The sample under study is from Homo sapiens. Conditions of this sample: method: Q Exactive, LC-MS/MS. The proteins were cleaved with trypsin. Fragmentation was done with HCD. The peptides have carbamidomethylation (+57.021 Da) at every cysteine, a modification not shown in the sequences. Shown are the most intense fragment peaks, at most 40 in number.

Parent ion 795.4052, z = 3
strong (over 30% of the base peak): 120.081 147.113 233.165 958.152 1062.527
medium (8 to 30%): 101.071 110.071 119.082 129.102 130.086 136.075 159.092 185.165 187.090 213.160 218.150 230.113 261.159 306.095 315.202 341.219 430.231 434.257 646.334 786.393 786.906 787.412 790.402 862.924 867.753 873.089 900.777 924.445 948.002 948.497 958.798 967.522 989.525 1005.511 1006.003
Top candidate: FLNDSEQVARAWPHDTIGSLK
Confidence in the match: very likely
Modified residues: none
Monoisotopic mass: 2383.1921 Da
Share of listed intensity explained: 52%
Protein's organism: Homo sapiens
Measured neutral mass: 2383.194 Da
Order taken from the database: F1-L2, S5-W12, P13-L20
Ions assigned: Q immonium = 101.071 | H immonium = 110.071 | F immonium = 120.081 | y_1-H2O = 129.102 | y_1-NH3 = 130.086 | y_1 = 147.113 | W immonium = 159.092 | a_2 = 233.165 | b_2 = 261.159 | y_17 2+ = 948.002 | y_17 2+ M+1 = 948.497 | y_9 = 967.522 | y_18 2+ = 1005.511 | y_19 2+ = 1062.527